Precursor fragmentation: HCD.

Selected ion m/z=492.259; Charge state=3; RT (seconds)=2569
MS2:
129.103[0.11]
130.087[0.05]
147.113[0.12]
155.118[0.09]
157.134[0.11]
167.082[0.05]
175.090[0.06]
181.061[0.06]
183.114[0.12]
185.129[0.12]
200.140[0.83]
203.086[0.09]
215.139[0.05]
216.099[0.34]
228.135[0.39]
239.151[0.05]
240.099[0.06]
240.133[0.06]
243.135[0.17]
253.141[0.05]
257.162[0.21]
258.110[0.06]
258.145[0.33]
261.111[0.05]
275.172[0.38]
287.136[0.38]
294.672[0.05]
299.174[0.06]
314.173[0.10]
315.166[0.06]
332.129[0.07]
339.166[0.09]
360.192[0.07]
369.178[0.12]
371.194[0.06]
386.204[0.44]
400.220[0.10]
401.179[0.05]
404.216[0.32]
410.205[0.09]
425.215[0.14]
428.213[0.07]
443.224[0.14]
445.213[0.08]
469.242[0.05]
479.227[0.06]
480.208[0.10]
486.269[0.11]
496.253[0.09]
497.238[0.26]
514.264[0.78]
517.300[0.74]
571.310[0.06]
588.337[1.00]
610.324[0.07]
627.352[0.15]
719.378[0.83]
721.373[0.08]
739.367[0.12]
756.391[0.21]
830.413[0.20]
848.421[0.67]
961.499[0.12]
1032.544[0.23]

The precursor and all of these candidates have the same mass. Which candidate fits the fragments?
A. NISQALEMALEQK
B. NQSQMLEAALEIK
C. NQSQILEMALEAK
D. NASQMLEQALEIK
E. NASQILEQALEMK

A: NISQALEMALEQK.

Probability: 0.99
Ions assigned: 147.113: y1, 275.172: y2, 404.216: y3, 517.300: y4, 588.337: y5, 294.672: y5^2+, 719.378: y6, 360.192: y6^2+, 848.421: y7, 961.499: y8, 1032.544: y9, 228.135: b2, 315.166: b3, 443.224: b4, 514.264: b5, 627.352: b6, 756.391: b7, 129.103: y1-H2O, 130.087: y1-NH3, 257.162: y2-H2O, 258.145: y2-NH3, 386.204: y3-H2O, 571.310: y5-NH3, 830.413: y7-H2O, 425.215: b4-H2O, 496.253: b5-H2O, 497.238: b5-NH3, 610.324: b6-NH3, 739.367: b7-NH3, 200.140: a2, 486.269: a5, 157.134: internal AL-CO, 175.090: internal MA-CO, 185.129: internal AL, 203.086: internal MA, 215.139: internal LE-CO, 216.099: internal SQ, 240.099: internal EQ-H2O, 243.135: internal LE, 258.110: internal EQ, 287.136: internal SQA, 314.173: internal ALE, 332.129: internal EMA, 371.194: internal LEQ, 400.220: internal ISQA, 445.213: internal ALEM